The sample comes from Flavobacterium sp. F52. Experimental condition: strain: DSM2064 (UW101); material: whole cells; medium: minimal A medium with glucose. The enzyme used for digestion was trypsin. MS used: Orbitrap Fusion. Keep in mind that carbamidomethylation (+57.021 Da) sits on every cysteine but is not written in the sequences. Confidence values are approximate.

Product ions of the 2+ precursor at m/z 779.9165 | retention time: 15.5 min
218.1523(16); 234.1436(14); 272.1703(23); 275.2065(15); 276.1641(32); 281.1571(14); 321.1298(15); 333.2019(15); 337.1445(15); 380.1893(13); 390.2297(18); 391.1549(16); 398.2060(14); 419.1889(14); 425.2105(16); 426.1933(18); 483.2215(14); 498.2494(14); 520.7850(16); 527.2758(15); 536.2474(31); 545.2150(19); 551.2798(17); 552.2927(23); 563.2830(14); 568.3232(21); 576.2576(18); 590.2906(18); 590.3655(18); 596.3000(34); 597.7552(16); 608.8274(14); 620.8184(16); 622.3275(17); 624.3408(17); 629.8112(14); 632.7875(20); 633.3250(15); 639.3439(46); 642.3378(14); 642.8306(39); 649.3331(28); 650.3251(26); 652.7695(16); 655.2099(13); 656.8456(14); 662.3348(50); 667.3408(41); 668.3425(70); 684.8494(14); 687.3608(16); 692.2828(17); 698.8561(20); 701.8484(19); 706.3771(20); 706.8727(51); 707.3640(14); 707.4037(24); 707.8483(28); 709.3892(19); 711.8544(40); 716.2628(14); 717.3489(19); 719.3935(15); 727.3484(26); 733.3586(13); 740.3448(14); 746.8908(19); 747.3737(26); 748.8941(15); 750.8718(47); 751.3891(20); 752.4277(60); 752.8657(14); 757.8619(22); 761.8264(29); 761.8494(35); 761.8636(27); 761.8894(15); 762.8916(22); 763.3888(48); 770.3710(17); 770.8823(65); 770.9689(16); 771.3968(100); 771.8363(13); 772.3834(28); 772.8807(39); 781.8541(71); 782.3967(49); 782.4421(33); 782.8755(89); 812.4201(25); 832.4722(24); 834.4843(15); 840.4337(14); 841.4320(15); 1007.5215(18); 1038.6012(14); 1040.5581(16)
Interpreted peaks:
218.1523	y2 +AK
390.2297	y4 +AT
719.3935	y7 +EVT
832.4722	y8 +I
1040.5581	y10 +AH
520.7850	y10^2+
642.3378	y12^2+ +EN
706.3771	y13^2+ +K
590.2906	b5
727.3484	b6 +H
840.4337	b7 +I
620.8184	b11^2+
706.8727	b13^2+ +TA
633.3250	y12-H2O^2+
662.3348	b12-H2O^2+
771.3968	precursor-NH3^2+
841.4320	b7 isotope
Proposed peptide: FKENAHIEVTATAK [confident, 99%]
Elemental formula: C69H111N19O22; Theoretical neutral mass: 1557.8151 Da; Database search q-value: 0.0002